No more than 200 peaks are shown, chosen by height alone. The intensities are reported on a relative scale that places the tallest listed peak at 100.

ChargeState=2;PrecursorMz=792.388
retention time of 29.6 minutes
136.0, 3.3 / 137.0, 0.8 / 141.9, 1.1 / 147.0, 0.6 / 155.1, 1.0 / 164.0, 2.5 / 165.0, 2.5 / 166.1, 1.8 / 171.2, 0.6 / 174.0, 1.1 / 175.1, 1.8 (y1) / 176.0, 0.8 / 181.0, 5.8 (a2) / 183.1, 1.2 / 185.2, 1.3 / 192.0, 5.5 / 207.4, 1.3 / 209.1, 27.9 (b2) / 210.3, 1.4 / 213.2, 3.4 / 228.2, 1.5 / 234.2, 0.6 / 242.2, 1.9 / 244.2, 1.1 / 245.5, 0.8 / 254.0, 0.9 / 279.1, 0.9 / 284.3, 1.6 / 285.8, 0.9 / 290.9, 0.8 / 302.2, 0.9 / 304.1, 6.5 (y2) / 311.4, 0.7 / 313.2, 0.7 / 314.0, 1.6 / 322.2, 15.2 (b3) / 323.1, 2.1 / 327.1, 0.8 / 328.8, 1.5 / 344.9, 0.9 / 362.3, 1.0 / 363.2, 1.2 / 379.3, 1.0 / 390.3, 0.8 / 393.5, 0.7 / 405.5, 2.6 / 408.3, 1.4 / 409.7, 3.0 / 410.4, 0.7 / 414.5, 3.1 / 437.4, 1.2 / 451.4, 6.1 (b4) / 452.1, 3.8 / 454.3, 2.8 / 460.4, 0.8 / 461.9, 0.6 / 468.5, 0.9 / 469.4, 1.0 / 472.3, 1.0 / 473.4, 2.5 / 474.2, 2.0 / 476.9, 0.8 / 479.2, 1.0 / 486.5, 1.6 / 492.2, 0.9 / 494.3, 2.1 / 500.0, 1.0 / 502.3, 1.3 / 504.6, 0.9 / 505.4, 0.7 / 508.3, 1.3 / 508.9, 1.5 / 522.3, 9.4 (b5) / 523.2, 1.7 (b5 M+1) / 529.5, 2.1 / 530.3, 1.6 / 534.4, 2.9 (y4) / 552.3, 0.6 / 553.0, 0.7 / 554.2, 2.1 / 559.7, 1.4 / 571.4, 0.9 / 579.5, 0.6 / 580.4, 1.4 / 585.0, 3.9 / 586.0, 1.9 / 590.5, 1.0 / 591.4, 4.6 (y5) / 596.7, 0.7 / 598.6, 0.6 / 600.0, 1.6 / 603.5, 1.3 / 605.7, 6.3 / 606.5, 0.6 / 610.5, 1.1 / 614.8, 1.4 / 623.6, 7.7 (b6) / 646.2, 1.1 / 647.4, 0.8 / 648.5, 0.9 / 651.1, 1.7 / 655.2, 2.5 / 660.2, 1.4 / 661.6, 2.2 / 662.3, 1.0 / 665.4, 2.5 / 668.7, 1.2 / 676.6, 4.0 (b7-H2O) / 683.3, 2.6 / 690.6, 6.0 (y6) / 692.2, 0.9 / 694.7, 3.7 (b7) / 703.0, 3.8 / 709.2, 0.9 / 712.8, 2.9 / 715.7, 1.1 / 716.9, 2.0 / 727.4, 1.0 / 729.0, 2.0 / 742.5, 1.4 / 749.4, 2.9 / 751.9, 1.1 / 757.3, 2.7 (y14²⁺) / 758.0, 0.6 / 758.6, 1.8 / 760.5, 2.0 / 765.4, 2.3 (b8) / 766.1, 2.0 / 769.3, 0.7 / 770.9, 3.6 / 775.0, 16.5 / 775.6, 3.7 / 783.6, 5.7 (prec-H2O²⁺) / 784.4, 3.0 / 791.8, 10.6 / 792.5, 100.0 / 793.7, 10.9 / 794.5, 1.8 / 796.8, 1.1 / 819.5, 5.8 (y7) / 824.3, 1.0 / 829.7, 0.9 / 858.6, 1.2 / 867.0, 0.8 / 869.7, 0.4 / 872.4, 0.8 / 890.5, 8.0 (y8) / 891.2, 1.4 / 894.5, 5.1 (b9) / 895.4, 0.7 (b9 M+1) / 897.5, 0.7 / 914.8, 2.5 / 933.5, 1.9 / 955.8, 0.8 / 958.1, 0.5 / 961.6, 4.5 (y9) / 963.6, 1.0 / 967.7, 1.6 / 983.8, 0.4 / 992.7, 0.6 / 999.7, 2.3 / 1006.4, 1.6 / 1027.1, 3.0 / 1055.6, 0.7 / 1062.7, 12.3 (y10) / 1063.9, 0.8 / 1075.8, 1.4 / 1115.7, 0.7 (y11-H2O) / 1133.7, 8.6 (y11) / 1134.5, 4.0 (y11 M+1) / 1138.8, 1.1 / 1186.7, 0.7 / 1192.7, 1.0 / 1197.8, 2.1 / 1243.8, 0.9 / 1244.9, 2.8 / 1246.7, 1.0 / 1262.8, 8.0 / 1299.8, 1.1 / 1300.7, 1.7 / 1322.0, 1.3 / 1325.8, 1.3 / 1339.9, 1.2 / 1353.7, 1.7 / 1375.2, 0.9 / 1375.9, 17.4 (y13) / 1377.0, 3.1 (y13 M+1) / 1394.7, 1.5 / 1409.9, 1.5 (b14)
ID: AHLEATAAEVGTEER
P(correct): 99%
Next best: none
Modifications: none
Theoretical neutral mass: 1582.7587 Da
Share of listed intensity explained: 33%
Observed mass: 1582.761 Da
Residues whose order the peaks leave open: T12-E13

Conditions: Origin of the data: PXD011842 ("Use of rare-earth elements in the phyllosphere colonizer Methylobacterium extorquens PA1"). This one is from Methylorubrum extorquens PA1. Experimental condition: strain: PA1; material: bacterial cells. The digesting enzyme was trypsin. Data were collected with HCD fragmentation on Orbitrap Fusion. MS2 resolution: low (0.5 m/z tolerance).